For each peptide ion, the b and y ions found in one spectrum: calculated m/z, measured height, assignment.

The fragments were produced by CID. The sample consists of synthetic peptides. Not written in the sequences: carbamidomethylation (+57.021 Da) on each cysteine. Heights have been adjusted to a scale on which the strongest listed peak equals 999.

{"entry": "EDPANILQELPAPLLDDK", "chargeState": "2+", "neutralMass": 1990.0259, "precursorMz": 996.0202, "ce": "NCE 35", "peaks": [[377.167, 50, "y3"], [490.251, 40, "y4"], [527.210, 40, "b5"], [603.335, 10, "y5"], [640.294, 130, "b6"], [700.388, 380, "y6"], [732.919, 10, "y13++"], [753.378, 100, "b7"], [771.425, 40, "y7"], [825.459, 10, "y15++"], [868.477, 999, "y8"], [873.985, 480, "y16++"], [881.436, 100, "b8"], [931.499, 70, "y17++"], [981.562, 300, "y9"], [1010.479, 130, "b9"], [1110.604, 230, "y10"], [1123.563, 519, "b10"], [1220.616, 60, "b11"], [1238.663, 180, "y11"], [1291.653, 150, "b12"], [1351.747, 290, "y12"], [1464.831, 50, "y13"], [1501.790, 50, "b14"], [1578.874, 20, "y14"], [1614.874, 30, "b15"], [1729.901, 20, "b16"]]}

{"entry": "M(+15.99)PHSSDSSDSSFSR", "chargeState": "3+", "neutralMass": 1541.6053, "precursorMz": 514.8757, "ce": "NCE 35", "peaks": [[175.119, 40, "y1"], [245.095, 110, "b2"], [248.629, 20, "y4++"], [262.151, 150, "y2"], [292.145, 110, "y5++"], [336.126, 60, "b6++"], [349.659, 110, "y6++"], [379.642, 110, "b7++"], [382.154, 20, "b3"], [393.175, 60, "y7++"], [409.219, 699, "y3"], [423.158, 240, "b8++"], [436.691, 130, "y8++"], [469.186, 70, "b4"], [480.672, 739, "b9++"], [494.204, 10, "y9++"], [496.251, 999, "y4"], [524.188, 240, "b10++"], [556.218, 10, "b5"], [567.704, 320, "b11++"], [583.283, 559, "y5"], [641.238, 310, "b12++"], [649.766, 120, "y12++"], [671.245, 100, "b6"], [684.754, 50, "b13++"], [698.310, 320, "y6"], [758.277, 150, "b7"], [785.342, 70, "y7"], [845.309, 120, "b8"], [872.374, 20, "y8"], [960.336, 60, "b9"]]}

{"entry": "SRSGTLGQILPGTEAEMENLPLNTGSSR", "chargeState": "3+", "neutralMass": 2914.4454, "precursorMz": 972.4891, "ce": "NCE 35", "peaks": [[406.204, 20, "y4"], [416.220, 20, "y8++"], [507.252, 40, "y5"], [621.295, 60, "y6"], [734.379, 30, "y7"], [787.406, 30, "b8"], [799.413, 80, "b16++"], [831.432, 869, "y8"], [864.933, 80, "b17++"], [900.490, 110, "b9"], [903.420, 10, "y17++"], [929.454, 160, "b18++"], [944.516, 130, "y9"], [951.947, 310, "y18++"], [986.476, 120, "b19++"], [1008.489, 90, "y19++"], [1013.574, 290, "b10"], [1043.018, 999, "b20++"], [1058.559, 80, "y10"], [1091.544, 20, "b21++"], [1129.060, 10, "y21++"], [1148.086, 90, "b22++"], [1187.601, 70, "y11"], [1205.108, 70, "b23++"], [1255.631, 70, "b24++"], [1268.696, 10, "b13"], [1284.142, 30, "b25++"], [1318.642, 40, "y12"], [1327.658, 20, "b26++"], [1371.174, 30, "b27++"], [1447.685, 10, "y13"], [1597.818, 10, "b16"], [1902.886, 10, "y18"]]}

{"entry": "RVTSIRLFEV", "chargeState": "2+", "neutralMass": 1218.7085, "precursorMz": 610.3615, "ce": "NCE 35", "peaks": [[357.224, 353, "b3"], [413.767, 118, "b7++"], [444.257, 59, "b4"], [487.301, 235, "b8++"], [551.822, 999, "b9++"], [557.341, 176, "b5"], [964.546, 353, "y8"], [1063.615, 294, "y9"]]}

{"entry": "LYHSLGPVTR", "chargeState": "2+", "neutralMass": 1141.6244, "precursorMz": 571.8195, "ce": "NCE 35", "peaks": [[414.214, 210, "b3"], [433.746, 999, "y8++"], [472.288, 100, "y4"], [501.246, 80, "b4"], [515.277, 100, "y9++"], [529.309, 380, "y5"], [614.330, 130, "b5"], [642.393, 190, "y6"], [671.351, 70, "b6"], [729.425, 440, "y7"], [866.484, 90, "y8"], [867.472, 50, "b8"]]}